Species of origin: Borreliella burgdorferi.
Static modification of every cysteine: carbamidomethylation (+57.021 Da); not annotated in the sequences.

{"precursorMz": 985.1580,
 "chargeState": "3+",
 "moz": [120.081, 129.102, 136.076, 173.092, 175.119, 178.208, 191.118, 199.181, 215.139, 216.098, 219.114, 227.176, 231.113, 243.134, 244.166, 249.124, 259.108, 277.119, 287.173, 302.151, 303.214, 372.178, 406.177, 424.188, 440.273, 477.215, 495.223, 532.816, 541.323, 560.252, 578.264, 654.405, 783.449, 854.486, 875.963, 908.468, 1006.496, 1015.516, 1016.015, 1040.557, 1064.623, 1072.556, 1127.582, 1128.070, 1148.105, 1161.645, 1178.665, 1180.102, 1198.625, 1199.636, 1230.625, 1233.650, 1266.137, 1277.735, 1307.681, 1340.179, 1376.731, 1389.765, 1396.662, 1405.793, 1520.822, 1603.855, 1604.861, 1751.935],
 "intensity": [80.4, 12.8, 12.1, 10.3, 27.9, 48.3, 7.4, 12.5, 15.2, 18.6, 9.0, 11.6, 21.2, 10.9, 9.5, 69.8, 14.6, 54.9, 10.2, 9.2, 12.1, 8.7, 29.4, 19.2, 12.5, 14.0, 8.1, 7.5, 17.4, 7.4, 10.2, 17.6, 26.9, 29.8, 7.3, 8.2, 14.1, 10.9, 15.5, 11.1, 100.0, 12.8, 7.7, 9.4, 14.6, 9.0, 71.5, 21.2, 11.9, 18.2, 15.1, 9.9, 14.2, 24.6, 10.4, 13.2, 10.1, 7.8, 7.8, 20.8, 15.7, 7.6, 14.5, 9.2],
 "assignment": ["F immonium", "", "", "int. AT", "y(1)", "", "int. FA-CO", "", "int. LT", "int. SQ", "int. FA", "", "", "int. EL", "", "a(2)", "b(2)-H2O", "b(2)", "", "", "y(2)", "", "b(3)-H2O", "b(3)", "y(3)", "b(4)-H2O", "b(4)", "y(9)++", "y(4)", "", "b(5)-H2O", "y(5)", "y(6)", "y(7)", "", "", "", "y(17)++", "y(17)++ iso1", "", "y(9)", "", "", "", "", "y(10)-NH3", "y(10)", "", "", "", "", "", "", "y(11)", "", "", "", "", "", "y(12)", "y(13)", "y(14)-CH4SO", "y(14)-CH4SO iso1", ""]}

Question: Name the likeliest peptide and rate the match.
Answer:
- EFFATSQLSQFM[+15.9949]DQVNPLAELTHKR	near certain

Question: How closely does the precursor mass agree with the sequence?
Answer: Theoretical m/z = 985.1553, thus error = +2.8 ppm.

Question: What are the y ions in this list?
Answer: y1, y2, y3, y4, y5, y6, y7, y9, y10, y11, y12, y13 and y17.